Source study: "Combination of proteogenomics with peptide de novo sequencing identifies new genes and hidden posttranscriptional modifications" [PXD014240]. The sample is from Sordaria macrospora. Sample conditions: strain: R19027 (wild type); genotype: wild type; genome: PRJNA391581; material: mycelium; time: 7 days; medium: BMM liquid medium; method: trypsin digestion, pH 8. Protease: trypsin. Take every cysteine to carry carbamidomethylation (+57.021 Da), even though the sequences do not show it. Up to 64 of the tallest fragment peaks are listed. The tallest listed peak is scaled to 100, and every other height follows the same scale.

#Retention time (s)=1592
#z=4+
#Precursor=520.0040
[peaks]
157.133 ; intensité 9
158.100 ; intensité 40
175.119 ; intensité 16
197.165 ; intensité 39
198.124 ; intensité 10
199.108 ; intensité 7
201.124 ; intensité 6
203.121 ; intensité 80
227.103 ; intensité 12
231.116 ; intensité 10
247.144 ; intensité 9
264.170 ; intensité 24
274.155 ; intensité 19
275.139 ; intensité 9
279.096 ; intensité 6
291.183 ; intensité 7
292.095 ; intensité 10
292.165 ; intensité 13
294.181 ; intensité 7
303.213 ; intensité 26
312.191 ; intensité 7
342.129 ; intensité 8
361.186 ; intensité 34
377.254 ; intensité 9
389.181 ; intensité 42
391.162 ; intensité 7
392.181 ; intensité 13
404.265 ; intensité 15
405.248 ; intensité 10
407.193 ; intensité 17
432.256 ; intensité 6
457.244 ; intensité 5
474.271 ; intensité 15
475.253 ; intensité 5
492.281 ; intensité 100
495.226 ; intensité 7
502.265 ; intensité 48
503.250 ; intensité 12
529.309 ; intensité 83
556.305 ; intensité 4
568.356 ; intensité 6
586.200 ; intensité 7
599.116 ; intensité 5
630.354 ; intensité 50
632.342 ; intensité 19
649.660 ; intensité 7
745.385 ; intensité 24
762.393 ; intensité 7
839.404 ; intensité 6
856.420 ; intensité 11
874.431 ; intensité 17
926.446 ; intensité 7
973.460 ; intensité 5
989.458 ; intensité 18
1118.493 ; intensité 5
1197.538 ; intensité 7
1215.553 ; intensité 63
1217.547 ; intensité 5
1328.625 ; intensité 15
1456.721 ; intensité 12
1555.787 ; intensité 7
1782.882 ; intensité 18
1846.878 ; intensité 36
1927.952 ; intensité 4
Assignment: MVGSM(+15.99)VKLPEDEDTPEKR
Match confidence: favoured
Close rivals: M(+15.99)VGSMVKLPEDEDTPEKR (outside chance)
These differ only in where the modification sits.
Peaks accounted for for the leading candidate: y1 = 175.119 | y2 = 303.213 | y3 = 432.256 | y4 = 529.309 | y5 = 630.354 | y6 = 745.385 | y7 = 874.431 | y8 = 989.458 | y8 2+ = 495.226 | y9 = 1118.493 | y10 = 1215.553 | y11 = 1328.625 | y12 = 1456.721 | y13 = 1555.787 | y16 = 1846.878 | b2 = 231.116 | y7-H2O = 856.420 | y10-H2O = 1197.538 | y16-CH4SO = 1782.882 | y17-H2O = 1927.952 | a2 = 203.121 | internal-TP = 199.108 | internal-PE = 227.103 | internal-GSM(+15.99) = 292.095 | internal-PED = 342.129 | internal-VGSM(+15.99) = 391.162 | internal-PEDED = 586.200